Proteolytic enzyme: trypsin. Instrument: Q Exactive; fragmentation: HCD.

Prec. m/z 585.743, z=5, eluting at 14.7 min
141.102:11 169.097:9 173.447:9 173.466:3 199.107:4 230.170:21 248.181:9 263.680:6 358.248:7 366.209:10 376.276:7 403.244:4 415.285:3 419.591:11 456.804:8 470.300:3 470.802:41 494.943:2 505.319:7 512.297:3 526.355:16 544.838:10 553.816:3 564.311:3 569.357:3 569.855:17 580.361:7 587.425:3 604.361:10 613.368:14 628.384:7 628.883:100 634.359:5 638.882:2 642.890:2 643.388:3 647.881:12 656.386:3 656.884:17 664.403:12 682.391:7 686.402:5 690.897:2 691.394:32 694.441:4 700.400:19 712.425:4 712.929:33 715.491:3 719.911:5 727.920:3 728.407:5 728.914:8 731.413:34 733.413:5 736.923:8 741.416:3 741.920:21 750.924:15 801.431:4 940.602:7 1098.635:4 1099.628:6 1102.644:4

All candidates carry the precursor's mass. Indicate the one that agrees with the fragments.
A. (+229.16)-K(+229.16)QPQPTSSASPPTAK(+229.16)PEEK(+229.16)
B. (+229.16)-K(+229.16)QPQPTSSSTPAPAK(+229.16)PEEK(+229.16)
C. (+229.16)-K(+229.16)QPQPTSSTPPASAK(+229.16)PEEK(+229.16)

Answer: B
Matching b and y ions: 15 for A, 21 for B and 15 for C.

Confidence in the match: confident, 99%
Fragment matches:
141.102 → int(PA-CO)
169.097 → int(PA)
199.107 → int(PT)
230.170 → intact tag
358.248 → b2 2+
366.209 → y4 2+
376.276 → y1
419.591 → y7 3+
470.802 → b4 2+
505.319 → y2
526.355 → int(PAK(+229.16))
544.838 → y5 2+
569.855 → b6 2+
580.361 → y6 2+
587.425 → b1
604.361 → b7-H2O 2+
613.368 → b7 2+
628.883 → y7 2+
634.359 → y3
647.881 → b8-H2O 2+
656.884 → b8 2+
664.403 → y8 2+
691.394 → b9-H2O 2+
694.441 → int(PAPAK(+229.16))
700.400 → b9 2+
712.929 → y9 2+
715.491 → b2
731.413 → y4
741.920 → b10-H2O 2+
750.924 → b10 2+
940.602 → b4